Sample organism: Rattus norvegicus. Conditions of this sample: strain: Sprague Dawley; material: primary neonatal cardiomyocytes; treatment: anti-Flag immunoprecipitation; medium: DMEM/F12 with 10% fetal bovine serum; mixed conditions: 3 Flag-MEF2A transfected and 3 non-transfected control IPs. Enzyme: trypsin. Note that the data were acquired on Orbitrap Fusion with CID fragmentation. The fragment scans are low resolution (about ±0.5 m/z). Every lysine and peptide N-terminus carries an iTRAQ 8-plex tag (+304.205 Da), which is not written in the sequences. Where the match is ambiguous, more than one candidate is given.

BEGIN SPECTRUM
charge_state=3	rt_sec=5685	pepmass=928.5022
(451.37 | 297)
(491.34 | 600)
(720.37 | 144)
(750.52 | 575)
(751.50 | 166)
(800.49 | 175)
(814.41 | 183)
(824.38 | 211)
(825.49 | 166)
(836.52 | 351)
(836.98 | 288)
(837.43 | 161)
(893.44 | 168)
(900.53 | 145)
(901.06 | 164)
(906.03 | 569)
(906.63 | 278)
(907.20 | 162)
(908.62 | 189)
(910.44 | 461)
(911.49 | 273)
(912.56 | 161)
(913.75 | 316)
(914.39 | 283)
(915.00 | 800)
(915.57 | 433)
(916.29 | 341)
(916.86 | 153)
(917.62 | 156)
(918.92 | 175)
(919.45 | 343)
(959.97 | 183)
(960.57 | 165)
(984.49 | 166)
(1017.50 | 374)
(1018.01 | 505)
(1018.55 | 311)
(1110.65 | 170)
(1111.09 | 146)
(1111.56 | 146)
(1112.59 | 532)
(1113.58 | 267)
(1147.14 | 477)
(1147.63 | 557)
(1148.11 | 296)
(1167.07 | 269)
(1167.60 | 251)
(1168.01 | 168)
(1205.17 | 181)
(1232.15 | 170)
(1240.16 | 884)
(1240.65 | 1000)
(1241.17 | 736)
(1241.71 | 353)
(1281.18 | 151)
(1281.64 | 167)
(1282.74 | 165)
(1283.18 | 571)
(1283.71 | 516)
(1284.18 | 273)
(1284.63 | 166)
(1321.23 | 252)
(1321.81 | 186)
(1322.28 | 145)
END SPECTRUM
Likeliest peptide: ADTQTYQPYNKDWIK - 99%
PTMs: only the fixed ones; Theoretical neutral mass: 2782.5058 Da; Backbone bonds with an ion: 8 of 14; Source protein: Enhancer of rudimentary homolog (Erh, A0A8I6GLN9); Position in protein: 93-107; Taxon: Rattus norvegicus; Neutral mass: 2782.485 Da; Stretches of unproven order: A1-D2, T3-Q4, T5-Y6, P8-K11
Marked peaks: {"451.37": "y1", "491.34": "b2", "720.37": "b4", "750.52": "y3", "751.50": "y3 isotope", "836.52": "y8++", "900.53": "y9++", "959.97": "b11++", "984.49": "b6", "1018.01": "b12++", "1110.65": "b13++", "1112.59": "b7", "1113.58": "b7 isotope", "1147.14": "y13++", "1167.07": "b14++"}